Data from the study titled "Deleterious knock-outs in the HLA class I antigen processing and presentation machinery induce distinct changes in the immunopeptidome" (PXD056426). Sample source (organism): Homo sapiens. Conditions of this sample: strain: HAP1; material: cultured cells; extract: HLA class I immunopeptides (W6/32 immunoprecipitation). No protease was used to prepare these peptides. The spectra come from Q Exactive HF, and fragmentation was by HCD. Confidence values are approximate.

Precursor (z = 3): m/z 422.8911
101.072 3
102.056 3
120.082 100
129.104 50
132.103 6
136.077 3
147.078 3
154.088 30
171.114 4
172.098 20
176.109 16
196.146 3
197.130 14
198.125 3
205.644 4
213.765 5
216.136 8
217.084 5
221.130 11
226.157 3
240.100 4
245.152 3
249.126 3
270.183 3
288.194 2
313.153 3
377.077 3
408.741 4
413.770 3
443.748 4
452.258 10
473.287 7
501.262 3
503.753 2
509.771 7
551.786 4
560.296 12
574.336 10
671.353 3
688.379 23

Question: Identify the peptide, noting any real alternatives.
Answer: FTDSKNTGRQL 0.99

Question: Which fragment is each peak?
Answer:
132.103: y1
473.287: y4
574.336: y5
688.379: y6
408.741: y7 2+
452.258: y8 2+
509.771: y9 2+
560.296: y10 2+
249.126: b2
671.353: y6-NH3
443.748: y8-NH3 2+
501.262: y9-NH3 2+
551.786: y10-NH3 2+
221.130: a2
198.125: internal SK-H2O
216.136: internal SK
217.084: internal TD
101.072: Q immonium
120.082: F immonium

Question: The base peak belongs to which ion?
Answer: The peak at m/z 120.082 belongs to F immonium, i.e. the immonium ion of phenylalanine.

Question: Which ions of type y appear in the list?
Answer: y1, y4, y5, y6, y7, y8, y9 and y10.

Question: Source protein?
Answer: N-acetylglucosamine-1-phosphotransferase subunits alpha/beta (GNPTAB, Q3T906), residues 917 to 927.

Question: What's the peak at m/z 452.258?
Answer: That peak, m/z 452.258, is y8 2+: the last 8 residues (SKNTGRQL), charge 2+.